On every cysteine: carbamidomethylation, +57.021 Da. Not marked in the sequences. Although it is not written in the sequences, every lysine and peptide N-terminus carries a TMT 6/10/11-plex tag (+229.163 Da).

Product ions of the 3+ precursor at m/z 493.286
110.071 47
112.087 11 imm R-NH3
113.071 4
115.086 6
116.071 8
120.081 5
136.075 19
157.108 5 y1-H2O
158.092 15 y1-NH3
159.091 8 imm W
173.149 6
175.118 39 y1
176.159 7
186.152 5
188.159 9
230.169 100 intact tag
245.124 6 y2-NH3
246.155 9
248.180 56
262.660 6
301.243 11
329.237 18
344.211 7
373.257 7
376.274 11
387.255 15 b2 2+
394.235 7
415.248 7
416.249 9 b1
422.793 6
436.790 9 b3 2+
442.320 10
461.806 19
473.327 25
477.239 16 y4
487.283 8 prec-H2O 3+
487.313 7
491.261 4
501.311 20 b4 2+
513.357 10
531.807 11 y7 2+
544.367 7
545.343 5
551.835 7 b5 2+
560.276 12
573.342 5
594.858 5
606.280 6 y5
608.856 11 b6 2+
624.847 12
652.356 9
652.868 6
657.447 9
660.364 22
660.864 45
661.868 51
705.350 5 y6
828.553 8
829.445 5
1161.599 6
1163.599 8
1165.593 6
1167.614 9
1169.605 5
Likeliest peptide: WKVETNSR (confidence 99%)
Mods: only the fixed ones | Molecular formula: C60[13C]8H110N16[15N]2O18 | Theoretical neutral mass: 1476.8455 Da | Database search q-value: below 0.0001 | From protein: Exosome complex component RRP4 (Exosc2, Q8VBV3) | Protein positions: 96-103 | Species: Mus musculus | Observed mass: 1476.836 Da

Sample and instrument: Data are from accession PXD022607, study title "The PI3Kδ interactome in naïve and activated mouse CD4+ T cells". Derived from Mus musculus. The peptides come from proteins digested with trypsin. The mass spectrometer used was Q Exactive Plus, with HCD as the fragmentation method.